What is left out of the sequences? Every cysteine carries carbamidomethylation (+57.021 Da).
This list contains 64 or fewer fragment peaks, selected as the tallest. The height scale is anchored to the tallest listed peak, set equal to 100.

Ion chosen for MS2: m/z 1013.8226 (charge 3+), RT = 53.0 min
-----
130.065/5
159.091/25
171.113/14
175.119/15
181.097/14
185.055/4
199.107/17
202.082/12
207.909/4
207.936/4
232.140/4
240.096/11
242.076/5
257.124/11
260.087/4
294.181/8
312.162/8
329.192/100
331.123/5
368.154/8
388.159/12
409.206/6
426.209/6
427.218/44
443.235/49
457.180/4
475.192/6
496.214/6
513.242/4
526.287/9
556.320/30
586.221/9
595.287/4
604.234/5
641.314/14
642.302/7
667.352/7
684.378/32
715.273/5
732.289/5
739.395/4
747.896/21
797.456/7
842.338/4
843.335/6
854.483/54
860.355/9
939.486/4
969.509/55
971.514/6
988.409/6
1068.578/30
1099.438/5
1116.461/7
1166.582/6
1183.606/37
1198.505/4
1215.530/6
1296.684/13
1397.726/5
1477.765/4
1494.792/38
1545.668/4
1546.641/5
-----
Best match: SNWSEQQQQVDSGAPTLDVDGLQLNPGR, probability 90%
Mods: none | Elemental formula: C127H199N39O48 | Precursor mass error: +4.3 ppm | Matched intensity: 91% | Cleavages seen: 23 of 27
Peak identities:
y(3) 329.192
y(9) 969.509
y(8) 854.483
y(4) 443.235
PTLD internal 427.218
y(14) 1494.792
y(11) 1183.606
y(6) 684.378
y(5) 556.320
y(10) 1068.578
immonium W 159.091
y(14)^2 747.896
PT internal 199.107
y(1) 175.119
GL internal 171.113
PT-H2O internal 181.097
PTLDVD internal 641.314
y(12) 1296.684
b(3) 388.159
b(2) 202.082
QQ internal 257.124
b(7) 860.355
b(5)-H2O 586.221
y(10)-NH3^2 526.287
y(3)-NH3 312.162
y(7) 797.456
y(6)-NH3 667.352
b(9) 1116.461
y(4)-NH3 426.209
b(10) 1215.530
b(8) 988.409
b(4) 475.192
b(7)-NH3 843.335
y(11)-NH3 1166.582
b(9)-NH3 1099.438
DSG-H2O internal 242.076
b(6) 732.289
y(13) 1397.726
DSGA internal 331.123
b(5) 604.234
b(6)-NH3 715.273
b(10)-NH3 1198.505
DSG internal 260.087
b(14) 1545.668
y(14)-NH3^2 739.395
y(14)-NH3 1477.765
b(7)-H2O 842.338
QQQQ internal 513.242
b(2)-NH3 185.055
y(2) 232.140
b(4)-H2O 457.180

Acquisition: Digested with trypsin. The instrument was Q Exactive, and the fragmentation method was HCD.